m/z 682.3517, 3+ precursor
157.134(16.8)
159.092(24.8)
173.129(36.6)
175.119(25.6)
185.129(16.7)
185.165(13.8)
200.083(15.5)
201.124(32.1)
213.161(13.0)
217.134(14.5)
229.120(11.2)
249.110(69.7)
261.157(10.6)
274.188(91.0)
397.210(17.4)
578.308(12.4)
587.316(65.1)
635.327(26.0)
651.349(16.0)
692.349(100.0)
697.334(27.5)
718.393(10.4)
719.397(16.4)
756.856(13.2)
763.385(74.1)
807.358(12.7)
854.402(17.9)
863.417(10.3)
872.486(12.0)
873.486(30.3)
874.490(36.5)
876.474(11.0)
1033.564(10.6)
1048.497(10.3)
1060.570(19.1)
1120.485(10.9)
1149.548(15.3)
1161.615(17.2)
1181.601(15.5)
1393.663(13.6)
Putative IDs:
#1 ALNPNTNEITTLAGGGAAGFR 90%
PTMs: none; Molecular formula: C87H141N27O30; Precursor mass error: -0.2 ppm; Matched intensity: 30%; Bonds covered: 8 of 20; Source protein: Thioredoxin domain-containing protein (CHLRE_13g586050v5, A0A2K3D0R0); Residues: 521-541; Organism: Chlamydomonas reinhardtii; Neutral mass: 2044.033 Da
Interpreted peaks:
157.134(16.8) <a2>
159.092(24.8) <?>
173.129(36.6) <?>
175.119(25.6) <y1>
185.129(16.7) <b2>
185.165(13.8) <?>
200.083(15.5) <?>
201.124(32.1) <?>
213.161(13.0) <?>
217.134(14.5) <?>
229.120(11.2) <?>
249.110(69.7) <?>
261.157(10.6) <?>
274.188(91.0) <?>
397.210(17.4) <?>
578.308(12.4) <y6>
587.316(65.1) <?>
635.327(26.0) <y7>
651.349(16.0) <?>
692.349(100.0) <y8>
697.334(27.5) <?>
718.393(10.4) <?>
719.397(16.4) <?>
756.856(13.2) <?>
763.385(74.1) <y9>
807.358(12.7) <?>
854.402(17.9) <b8>
863.417(10.3) <?>
872.486(12.0) <?>
873.486(30.3) <?>
874.490(36.5) <?>
876.474(11.0) <y10>
1033.564(10.6) <?>
1048.497(10.3) <?>
1060.570(19.1) <?>
1120.485(10.9) <?>
1149.548(15.3) <?>
1161.615(17.2) <?>
1181.601(15.5) <?>
1393.663(13.6) <?>

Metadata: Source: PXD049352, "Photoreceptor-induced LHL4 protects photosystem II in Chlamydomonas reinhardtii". Material from Chlamydomonas reinhardtii was analysed. The proteins underwent trypsin digestion. MS/MS acquired on Orbitrap Exploris 480.